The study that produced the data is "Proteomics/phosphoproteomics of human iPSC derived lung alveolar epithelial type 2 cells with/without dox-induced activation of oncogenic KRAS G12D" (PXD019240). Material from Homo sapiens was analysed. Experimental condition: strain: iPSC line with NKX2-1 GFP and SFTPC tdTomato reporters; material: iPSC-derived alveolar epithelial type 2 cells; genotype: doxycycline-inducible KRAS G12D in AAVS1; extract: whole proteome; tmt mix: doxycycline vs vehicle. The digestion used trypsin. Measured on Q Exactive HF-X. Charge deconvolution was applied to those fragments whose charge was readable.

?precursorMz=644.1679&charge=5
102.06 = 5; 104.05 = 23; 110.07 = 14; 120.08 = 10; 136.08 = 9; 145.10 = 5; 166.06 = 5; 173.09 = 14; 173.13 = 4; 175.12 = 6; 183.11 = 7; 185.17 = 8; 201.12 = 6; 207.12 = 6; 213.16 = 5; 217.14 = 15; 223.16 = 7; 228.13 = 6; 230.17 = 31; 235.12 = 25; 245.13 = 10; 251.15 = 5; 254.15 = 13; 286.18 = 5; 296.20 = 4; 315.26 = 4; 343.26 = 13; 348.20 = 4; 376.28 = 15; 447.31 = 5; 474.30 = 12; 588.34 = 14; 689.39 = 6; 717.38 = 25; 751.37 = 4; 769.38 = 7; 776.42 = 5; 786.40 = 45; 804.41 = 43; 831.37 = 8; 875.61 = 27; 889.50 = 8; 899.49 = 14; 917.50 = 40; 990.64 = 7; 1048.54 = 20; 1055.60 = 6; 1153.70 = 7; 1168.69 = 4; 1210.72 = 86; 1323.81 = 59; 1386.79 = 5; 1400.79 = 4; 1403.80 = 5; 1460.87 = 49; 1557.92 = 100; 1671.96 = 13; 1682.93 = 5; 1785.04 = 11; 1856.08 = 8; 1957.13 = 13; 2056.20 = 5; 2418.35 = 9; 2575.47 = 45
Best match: (tmt)-LMNESLMLVTALNPHIGYDK(tmt)AAK(tmt) 0.99
Molecular formula: C136[13C]12H245N32[15N]3O39S2
Bond coverage: 21 of 22
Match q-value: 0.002
Protein match: Fumarate hydratase, mitochondrial (FH, P07954)
Species: Homo sapiens
Precursor neutral mass: 3215.803 Da
Order not shown by the fragments: K20-A21
Assigned peaks: 376.28 is y1; 447.31 is y2; 875.61 is y4; 990.64 is y5; 1153.70 is y6; 1210.72 is y7; 1323.81 is y8; 1460.87 is y9; 1557.92 is y10; 1671.96 is y11; 1785.04 is y12; 1856.08 is y13; 1957.13 is y14; 2056.20 is y15; 343.26 is b1; 474.30 is b2; 588.34 is b3; 717.38 is b4; 804.41 is b5; 917.50 is b6; 1048.54 is b7; 786.40 is b5-H2O; 899.49 is b6-H2O; 315.26 is a1; 689.39 is a4; 776.42 is a5; 889.50 is a6; 145.10 is int(TA-CO); 173.09 is int(TA); 173.13 is int(SL-CO); 183.11 is int(SL-H2O); 185.17 is int(LV-CO); 201.12 is int(SL); 207.12 is int(PH-CO); 213.16 is int(LV); 217.14 is int(LM-CO); 223.16 is int(HI-CO); 228.13 is int(LN); 235.12 is int(PH); 245.13 is int(LM); 251.15 is int(HI); 286.18 is int(TAL); 348.20 is int(PHI); 102.06 is Imm-E; 104.05 is Imm-M; 110.07 is Imm-H; 136.08 is Imm-Y; 230.17 is whole tag